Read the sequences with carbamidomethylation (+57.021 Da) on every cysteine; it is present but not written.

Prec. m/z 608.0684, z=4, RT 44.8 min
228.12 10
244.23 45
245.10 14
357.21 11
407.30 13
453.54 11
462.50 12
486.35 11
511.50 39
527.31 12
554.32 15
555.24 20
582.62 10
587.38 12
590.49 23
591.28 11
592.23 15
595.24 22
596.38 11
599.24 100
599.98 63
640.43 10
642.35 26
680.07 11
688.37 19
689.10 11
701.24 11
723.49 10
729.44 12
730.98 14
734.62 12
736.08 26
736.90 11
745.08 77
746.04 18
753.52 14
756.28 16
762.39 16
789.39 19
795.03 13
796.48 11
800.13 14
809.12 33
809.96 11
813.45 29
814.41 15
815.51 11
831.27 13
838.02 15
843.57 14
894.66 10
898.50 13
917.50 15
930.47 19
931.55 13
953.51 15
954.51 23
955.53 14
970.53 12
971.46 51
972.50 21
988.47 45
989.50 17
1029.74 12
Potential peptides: {"QRELLEEFRSSLQGNSSHSPK": "99%"}
Mods: none
Mass error: +14.4 ppm
Intensity explained: 31%
Bonds covered: 9 of 20
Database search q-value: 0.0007
Neutral mass: 2428.244 Da
Fragment annotation: 745.08 (b12^2+), 244.23 (y2), 511.50 (y14^3+), 809.12 (b13^2+), 813.45 (y8), 736.08 (b12-H2O^2+), 642.35 (y6), 555.24 (y5), 688.37 (b11^2+), 814.41 (y8 M+1), 800.13 (b13-H2O^2+), 898.50 (b7), 527.31 (b4), 640.43 (b5), 894.66 (b15^2+)

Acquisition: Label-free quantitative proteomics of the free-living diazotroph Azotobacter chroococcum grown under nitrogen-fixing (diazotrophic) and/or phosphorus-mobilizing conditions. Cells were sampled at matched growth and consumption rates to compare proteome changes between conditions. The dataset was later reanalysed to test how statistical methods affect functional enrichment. Sample details: organism: Azotobacter chroococcum; strain: NCIMB 8003; material: cells. Proteolytic enzyme: trypsin. Precursors were fragmented using CID; instrument: Orbitrap Fusion. The fragment scans are low resolution (about ±0.5 m/z).